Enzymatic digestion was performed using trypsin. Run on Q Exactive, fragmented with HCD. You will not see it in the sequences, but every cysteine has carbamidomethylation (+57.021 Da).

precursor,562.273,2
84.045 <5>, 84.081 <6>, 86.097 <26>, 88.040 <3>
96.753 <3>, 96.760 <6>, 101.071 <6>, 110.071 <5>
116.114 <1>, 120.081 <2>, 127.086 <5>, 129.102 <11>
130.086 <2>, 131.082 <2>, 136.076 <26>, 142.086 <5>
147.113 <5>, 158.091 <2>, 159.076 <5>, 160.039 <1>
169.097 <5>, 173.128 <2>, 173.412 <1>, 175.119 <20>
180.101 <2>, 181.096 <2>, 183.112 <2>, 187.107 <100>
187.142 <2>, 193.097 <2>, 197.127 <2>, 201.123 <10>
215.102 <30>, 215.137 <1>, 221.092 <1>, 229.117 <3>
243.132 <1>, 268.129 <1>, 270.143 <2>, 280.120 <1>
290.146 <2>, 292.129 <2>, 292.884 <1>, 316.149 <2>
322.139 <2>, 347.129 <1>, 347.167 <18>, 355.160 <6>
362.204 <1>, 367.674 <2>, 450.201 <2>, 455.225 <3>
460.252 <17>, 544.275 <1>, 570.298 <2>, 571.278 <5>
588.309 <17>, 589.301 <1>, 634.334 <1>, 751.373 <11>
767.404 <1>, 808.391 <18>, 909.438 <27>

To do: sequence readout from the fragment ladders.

Neutral mass 1122.531 Da (precursor m/z 562.273, 2+).

y series read C-terminus first; origin at water plus a proton (19.018):
y1 175.119: +156.101 = R
y2 290.146: +115.027 = D
y3 347.167: +57.021 = G
y4 460.252: +113.085 = L/I
y5 588.309: +128.057 = Q
y6 751.373: +163.064 = Y
y7 808.391: +57.018 = G
y8 909.438: +101.047 = T
Beyond the last y ion, up to the whole peptide (MH+): 214.10 = maybe D + V; order not shown

Series: b; read from: N-terminus; start: a proton (1.007):
b2 215.102: +214.095 = maybe D + V; order not shown
b3 316.149: +101.047 = T

Putting the steps together: [214.095]TGYQLGDR. This is not a full sequence. I and L are not distinguished.

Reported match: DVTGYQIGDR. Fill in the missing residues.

214.095 Da is DV, whose residues add up to 214.095.
The whole peptide comes to 1122.531 Da, against 1122.531 measured.

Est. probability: 0.99
Fragment matches: 175.119 = y1 +R, 290.146 = y2 +D, 347.167 = y3 +G, 460.252 = y4 +I, 588.309 = y5 +Q, 751.373 = y6 +Y, 808.391 = y7 +G, 909.438 = y8 +T, 455.225 = y8^2+, 215.102 = b2 +DV, 316.149 = b3 +T, 158.091 = y1-NH3, 570.298 = y5-H2O, 571.278 = y5-NH3, 367.674 = y6-NH3^2+, 355.160 = b4-H2O, 88.040 = a1, 187.107 = a2, 131.082 = int(TG-CO), 159.076 = int(TG), 173.128 = int(VT-CO), 183.112 = int(VT-H2O), 193.097 = int(GY-CO), 201.123 = int(VT), 221.092 = int(GY), 292.129 = int(YQ), 322.139 = int(TGY), 450.201 = int(TGYQ), 84.045 = imm Q-NH3, 86.097 = imm L/I, 101.071 = imm Q, 136.076 = imm Y